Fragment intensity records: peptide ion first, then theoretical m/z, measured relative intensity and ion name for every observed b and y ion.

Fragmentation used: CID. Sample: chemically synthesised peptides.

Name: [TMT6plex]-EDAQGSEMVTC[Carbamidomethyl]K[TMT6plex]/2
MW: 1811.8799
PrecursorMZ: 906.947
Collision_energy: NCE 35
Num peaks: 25
359.213 200 b(1)
376.276 200 y(1)
474.240 999 b(2)
536.306 240 y(2)
545.277 260 b(3)
634.812 60 y(9)^2
637.354 519 y(3)
670.331 20 y(10)^2
673.335 390 b(4)
727.844 20 y(11)^2
730.357 200 b(5)
736.422 280 y(4)
817.389 170 b(6)
867.463 470 y(5)
946.432 320 b(7)
996.506 130 y(6)
1077.472 320 b(8)
1083.538 220 y(7)
1140.559 629 y(8)
1176.540 450 b(9)
1268.618 160 y(9)
1277.588 180 b(10)
1339.655 899 y(10)
1437.619 120 b(11)
1454.682 230 y(11)

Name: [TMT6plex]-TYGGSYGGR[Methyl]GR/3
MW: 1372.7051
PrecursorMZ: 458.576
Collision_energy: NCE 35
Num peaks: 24
175.119 70 y(1)
201.632 20 y(3)^2
230.143 160 y(4)^2
232.140 60 y(2)
258.654 50 y(5)^2
331.218 170 b(1)
340.185 120 y(6)^2
383.701 80 y(7)^2
402.257 30 y(3)
412.212 60 y(8)^2
440.723 300 y(9)^2
494.281 100 b(2)
516.300 100 y(5)
522.255 330 y(10)^2
551.303 150 b(3)
571.793 90 b(9)^2
600.304 210 b(10)^2
608.324 999 b(4)
679.363 40 y(6)
695.356 529 b(5)
858.419 30 b(6)
880.438 10 y(9)
915.441 20 b(7)
972.462 20 b(8)

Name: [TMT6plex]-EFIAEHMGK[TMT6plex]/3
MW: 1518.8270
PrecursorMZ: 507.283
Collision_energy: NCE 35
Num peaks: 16
351.202 200 y(4)^2
359.213 20 b(1)
376.276 60 y(1)
415.723 20 y(5)^2
433.297 689 y(2)
451.242 20 y(6)^2
478.756 999 b(6)^2
544.276 160 b(7)^2
564.338 519 y(3)
572.787 40 b(8)^2
581.318 30 y(8)^2
619.365 70 b(3)
690.402 100 b(4)
701.397 40 y(4)
819.445 420 b(5)
956.504 10 b(6)

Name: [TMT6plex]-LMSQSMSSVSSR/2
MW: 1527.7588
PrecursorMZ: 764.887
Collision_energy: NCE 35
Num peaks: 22
262.151 20 y(2)
343.254 579 b(1)
349.183 70 y(3)
448.251 60 y(4)
474.295 480 b(2)
535.283 90 y(5)
561.327 220 b(3)
593.763 20 y(11)^2
622.315 200 y(6)
689.385 270 b(4)
753.356 170 y(7)
776.417 230 b(5)
840.388 340 y(8)
907.458 230 b(6)
968.447 190 y(9)
994.490 190 b(7)
1055.479 759 y(10)
1081.522 170 b(8)
1180.590 250 b(9)
1186.519 999 y(11)
1267.622 110 b(10)
1354.654 150 b(11)

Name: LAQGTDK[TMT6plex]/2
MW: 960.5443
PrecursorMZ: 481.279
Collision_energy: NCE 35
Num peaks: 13
185.128 70 b(2)
313.187 190 b(3)
325.190 10 y(4)^2
370.208 90 b(4)
376.276 240 y(1)
389.219 999 y(5)^2
424.737 130 y(6)^2
471.256 90 b(5)
491.303 380 y(2)
586.283 80 b(6)
592.350 210 y(3)
649.372 689 y(4)
777.430 60 y(5)

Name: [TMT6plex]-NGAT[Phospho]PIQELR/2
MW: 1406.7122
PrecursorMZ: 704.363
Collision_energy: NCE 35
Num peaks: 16
288.203 80 y(2)
344.213 30 b(1)
378.224 10 y(6)^2
401.235 20 b(2)
417.246 30 y(3)
472.272 40 b(3)
545.304 50 y(4)
653.286 50 b(4)
658.388 10 y(5)
755.441 999 y(6)
863.423 40 b(6)
936.455 10 y(7)
991.481 30 b(7)
1064.514 20 y(9)
1120.524 40 b(8)
1233.608 20 b(9)

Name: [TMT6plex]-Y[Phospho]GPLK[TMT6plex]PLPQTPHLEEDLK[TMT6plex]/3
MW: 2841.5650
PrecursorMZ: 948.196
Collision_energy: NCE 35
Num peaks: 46
367.218 10 y(4)^2
376.276 500 y(1)
473.200 270 b(1)
488.282 20 y(6)^2
489.360 689 y(2)
530.221 120 b(2)
549.312 509 b(5)^2
556.811 140 y(7)^2
604.387 200 y(3)
605.337 280 y(8)^2
627.274 30 b(3)
654.380 450 b(7)^2
655.861 120 y(9)^2
702.906 170 b(8)^2
733.429 320 y(4)
740.358 310 b(4)
766.936 320 b(9)^2
768.417 999 y(11)^2
817.460 390 b(10)^2
824.959 170 y(12)^2
862.472 579 y(5)
865.986 200 b(11)^2
873.485 639 y(13)^2
934.515 230 b(12)^2
975.556 380 y(6)
991.057 210 b(13)^2
1052.114 370 y(14)^2
1055.579 210 b(14)^2
1097.616 460 b(5)
1108.656 110 y(15)^2
1112.615 290 y(7)
1120.100 140 b(15)^2
1177.614 759 b(16)^2
1185.693 270 y(17)^2
1194.669 120 b(6)
1209.668 839 y(8)
1234.156 80 b(17)^2
1307.753 490 b(7)
1310.715 170 y(9)
1404.806 120 b(8)
1438.774 80 y(10)
1532.864 30 b(9)
1535.827 320 y(11)
1633.912 20 b(10)
1648.911 30 y(12)
1745.964 120 y(13)